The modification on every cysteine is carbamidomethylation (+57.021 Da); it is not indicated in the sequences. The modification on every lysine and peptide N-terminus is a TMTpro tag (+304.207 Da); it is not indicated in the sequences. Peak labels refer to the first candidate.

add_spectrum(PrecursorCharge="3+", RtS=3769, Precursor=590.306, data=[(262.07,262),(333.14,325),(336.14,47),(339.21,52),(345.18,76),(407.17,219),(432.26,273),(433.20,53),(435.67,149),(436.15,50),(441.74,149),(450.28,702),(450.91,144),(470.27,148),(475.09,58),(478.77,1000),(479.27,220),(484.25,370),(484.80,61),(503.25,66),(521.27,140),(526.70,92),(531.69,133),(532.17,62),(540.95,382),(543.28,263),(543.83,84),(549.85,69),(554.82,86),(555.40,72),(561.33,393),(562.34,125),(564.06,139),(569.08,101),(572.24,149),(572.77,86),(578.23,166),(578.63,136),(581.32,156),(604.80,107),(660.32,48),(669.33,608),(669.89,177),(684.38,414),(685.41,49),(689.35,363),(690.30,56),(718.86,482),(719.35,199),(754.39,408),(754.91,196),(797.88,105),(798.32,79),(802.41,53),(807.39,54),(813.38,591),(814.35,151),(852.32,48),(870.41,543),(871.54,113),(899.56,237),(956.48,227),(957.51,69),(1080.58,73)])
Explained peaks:
mz,ion
262.07,y2
333.14,y3
432.26,y4
561.33,y5
689.35,y6
345.18,y6(2+)
802.41,y7
899.56,y8
450.28,y8(2+)
956.48,y9
478.77,y9(2+)
521.27,b2
684.38,b3
813.38,b4
870.41,b5
484.25,b6(2+)
1080.58,b7
540.95,b7(2+)
604.80,b8(2+)
669.33,b9(2+)
718.86,b10(2+)
754.39,b11(2+)
797.88,b12(2+)
336.14,y6-H2O(2+)
503.25,b2-H2O
852.32,b5-H2O
660.32,b9-H2O(2+)
543.28,y10(2+) or y5-H2O
433.20,y4 M+1
562.34,y5 M+1
685.41,b3 M+1
690.30,y6 M+1
814.35,b4 M+1
871.54,b5 M+1
957.51,y9 M+1
Ranked matches:
#1 DTYEGPLQEVASR | 0.99
Modifications: only the fixed ones; Matched intensity: 73%; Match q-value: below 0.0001; Measured neutral mass: 1767.896 Da; Order not shown by the fragments: D1-T2

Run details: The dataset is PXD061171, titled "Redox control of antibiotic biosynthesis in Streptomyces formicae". Biological source: Streptomyces formicae. Sample details: material: whole-cell biomass; medium: SFM agar; time: 5 days growth. The peptides come from proteins digested with trypsin. The peptide ions were fragmented by CID; the mass spectrometer was Orbitrap Eclipse. Fragment m/z values are accurate only to about 0.5.